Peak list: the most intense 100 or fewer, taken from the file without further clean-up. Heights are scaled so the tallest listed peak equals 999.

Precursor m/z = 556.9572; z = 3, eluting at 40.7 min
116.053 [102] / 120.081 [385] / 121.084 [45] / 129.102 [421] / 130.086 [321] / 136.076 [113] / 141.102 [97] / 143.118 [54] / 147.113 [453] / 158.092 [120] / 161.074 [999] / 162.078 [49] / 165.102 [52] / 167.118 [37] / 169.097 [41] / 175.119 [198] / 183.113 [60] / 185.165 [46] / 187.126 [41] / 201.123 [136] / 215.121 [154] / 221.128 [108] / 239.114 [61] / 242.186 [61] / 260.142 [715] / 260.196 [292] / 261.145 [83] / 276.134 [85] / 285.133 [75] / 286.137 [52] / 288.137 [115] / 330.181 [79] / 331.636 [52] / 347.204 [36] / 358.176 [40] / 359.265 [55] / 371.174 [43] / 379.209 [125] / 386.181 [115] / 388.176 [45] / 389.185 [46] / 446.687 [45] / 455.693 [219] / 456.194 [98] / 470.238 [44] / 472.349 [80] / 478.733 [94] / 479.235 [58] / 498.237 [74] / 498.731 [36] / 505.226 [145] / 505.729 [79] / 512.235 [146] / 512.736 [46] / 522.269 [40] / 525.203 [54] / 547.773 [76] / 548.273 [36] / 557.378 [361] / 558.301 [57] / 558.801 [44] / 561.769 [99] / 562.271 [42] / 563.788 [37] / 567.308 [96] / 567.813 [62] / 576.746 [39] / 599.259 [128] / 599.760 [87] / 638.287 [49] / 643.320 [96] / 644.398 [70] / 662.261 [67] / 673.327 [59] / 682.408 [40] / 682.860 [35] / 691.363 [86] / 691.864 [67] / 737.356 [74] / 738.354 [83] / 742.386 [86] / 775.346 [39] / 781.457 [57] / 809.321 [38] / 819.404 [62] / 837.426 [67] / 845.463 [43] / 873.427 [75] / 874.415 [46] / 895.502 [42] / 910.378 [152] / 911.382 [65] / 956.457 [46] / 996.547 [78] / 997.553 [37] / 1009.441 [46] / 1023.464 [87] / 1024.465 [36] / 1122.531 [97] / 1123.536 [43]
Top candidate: (cam)-MVTFHTNHGDIVIK
Certainty: 70%
Peak assignments:
  147.113 y1+
  260.196 y2+
  359.265 y3+
  472.349 y4+
  644.398 y6+
  781.457 y7+
  895.502 y8+
  996.547 y9+
  567.308 y10++
  691.363 y12++
  288.137 b2+
  389.185 b3+
  599.259 b10++
  129.102 y1-H2O+
  130.086 y1-NH3+
  242.186 y2-H2O+
  371.174 b3-H2O+
  161.074 a1+
  260.142 a2+
  183.113 VT-H2O internal
  201.123 VT internal
  239.114 HT internal
  285.133 FH internal
  286.137 GDI internal
  386.181 TFH internal
  120.081 imm(F)
  121.084 imm(F) isotope
  162.078 a1+ isotope
  261.145 a2+ isotope
  567.813 y10++ isotope
  599.760 b10++ isotope
  691.864 y12++ isotope
  997.553 y9+ isotope

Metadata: The sample was prepared from Escherichia coli. The proteins had been digested by trypsin. MS/MS on Q Exactive, fragmentation by HCD.